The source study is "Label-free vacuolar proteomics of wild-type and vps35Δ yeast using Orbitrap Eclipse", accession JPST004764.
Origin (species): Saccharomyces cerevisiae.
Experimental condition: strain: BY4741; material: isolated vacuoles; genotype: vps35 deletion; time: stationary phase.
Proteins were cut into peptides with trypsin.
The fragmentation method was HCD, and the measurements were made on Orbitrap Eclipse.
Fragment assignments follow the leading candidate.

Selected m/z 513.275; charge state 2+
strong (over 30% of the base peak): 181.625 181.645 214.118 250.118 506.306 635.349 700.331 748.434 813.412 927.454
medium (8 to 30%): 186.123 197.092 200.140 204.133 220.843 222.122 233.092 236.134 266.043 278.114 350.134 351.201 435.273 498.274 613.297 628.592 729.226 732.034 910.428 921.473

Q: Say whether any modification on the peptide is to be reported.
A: No modification to report.

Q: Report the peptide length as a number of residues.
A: Number of residues: 8.

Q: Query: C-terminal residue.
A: Residue: arginine (R).

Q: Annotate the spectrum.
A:
435.27	y3 +IFR
506.31	y4 +A
635.35	y5 +E
748.43	y6 +L
278.11	b2 +NY
250.12	a2

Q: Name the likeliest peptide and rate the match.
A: NYLEAIFR
How sure: high

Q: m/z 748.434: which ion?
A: Ion y6 is the peak at m/z 748.434: the last 6 residues (LEAIFR), charge 1+.

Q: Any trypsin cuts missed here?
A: Count: 0.

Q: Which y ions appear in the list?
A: y3, y4, y5 and y6.